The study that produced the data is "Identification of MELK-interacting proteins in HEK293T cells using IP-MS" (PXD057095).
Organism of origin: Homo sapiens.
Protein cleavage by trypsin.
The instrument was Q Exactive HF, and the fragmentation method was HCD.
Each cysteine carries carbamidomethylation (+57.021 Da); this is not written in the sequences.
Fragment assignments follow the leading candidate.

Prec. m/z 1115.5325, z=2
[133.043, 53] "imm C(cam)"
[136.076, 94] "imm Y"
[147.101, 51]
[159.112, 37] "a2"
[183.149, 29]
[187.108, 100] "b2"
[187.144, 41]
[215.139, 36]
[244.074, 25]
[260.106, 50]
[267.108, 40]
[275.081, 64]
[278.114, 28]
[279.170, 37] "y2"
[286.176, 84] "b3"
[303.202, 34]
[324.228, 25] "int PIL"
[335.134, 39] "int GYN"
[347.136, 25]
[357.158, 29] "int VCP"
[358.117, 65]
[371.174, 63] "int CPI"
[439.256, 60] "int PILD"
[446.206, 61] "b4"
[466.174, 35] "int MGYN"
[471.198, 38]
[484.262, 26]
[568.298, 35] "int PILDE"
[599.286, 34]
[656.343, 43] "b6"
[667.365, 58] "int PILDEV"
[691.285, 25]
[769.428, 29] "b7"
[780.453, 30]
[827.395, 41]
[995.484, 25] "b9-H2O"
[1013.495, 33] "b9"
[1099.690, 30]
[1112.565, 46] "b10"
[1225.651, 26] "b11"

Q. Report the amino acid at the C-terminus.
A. Phenylalanine, symbol F.

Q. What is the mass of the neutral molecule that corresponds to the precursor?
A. Neutral mass: 2229.050 Da; formula: (m/z − 1.00728) × 2.

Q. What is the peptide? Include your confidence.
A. SVVCPILDEVIMGYNCTIF (99%)

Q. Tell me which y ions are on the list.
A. y2.